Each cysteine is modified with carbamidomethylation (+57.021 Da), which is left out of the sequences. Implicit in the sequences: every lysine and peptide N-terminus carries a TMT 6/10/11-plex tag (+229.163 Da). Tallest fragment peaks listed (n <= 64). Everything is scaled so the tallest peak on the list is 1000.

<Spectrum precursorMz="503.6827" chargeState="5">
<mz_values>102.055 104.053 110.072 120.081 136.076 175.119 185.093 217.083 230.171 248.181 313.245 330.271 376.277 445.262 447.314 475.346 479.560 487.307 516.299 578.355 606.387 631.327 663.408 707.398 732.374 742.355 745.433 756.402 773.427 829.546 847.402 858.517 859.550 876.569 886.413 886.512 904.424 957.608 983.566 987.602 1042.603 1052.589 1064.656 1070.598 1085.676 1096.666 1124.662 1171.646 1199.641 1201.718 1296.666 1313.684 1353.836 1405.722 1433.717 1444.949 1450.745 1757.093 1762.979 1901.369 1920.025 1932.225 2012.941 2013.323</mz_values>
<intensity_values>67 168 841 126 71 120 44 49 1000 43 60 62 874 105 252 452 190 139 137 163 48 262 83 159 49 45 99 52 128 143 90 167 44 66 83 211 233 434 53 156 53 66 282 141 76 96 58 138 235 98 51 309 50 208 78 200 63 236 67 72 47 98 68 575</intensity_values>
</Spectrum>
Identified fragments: 376.277 = y1, 447.314 = y2, 578.355 = y3, 707.398 = y4, 1064.656 = y5, 1201.718 = y6, 773.427 = b4, 886.512 = b5, 983.566 = b6, 1070.598 = b7, 1199.641 = b8, 1313.684 = b9, 1450.745 = b10, 756.402 = b4-NH3, 1052.589 = b7-H2O, 1296.666 = b9-NH3, 1433.717 = b10-NH3, 1920.025 = b12-NH3, 745.433 = a4, 858.517 = a5, 1042.603 = a7, 1171.646 = a8, 102.055 = Imm-E, 104.053 = Imm-M, 110.072 = Imm-H, 230.171 = intact tag
Peptide: RWNSLPSENHKEMAK
Chance of being right: 0.99
Molecular formula: C102[13C]12H183N28[15N]3O30S
Share of listed intensity explained: 53%
Protein: Mitochondrial import receptor subunit TOM34 (TOMM34, Q15785)
Organism: Homo sapiens
Stretches of unproven order: R1-S4

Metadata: Species of origin: Homo sapiens. Experimental condition: strain: iPSC line with NKX2-1 GFP and SFTPC tdTomato reporters; material: iPSC-derived alveolar epithelial type 2 cells; genotype: doxycycline-inducible KRAS G12D in AAVS1; extract: whole proteome; tmt mix: doxycycline vs vehicle. Digested with trypsin. The spectra were recorded on Q Exactive HF-X. The peak lists were processed by MaxQuant, which moves fragments of known charge to their 1+ m/z.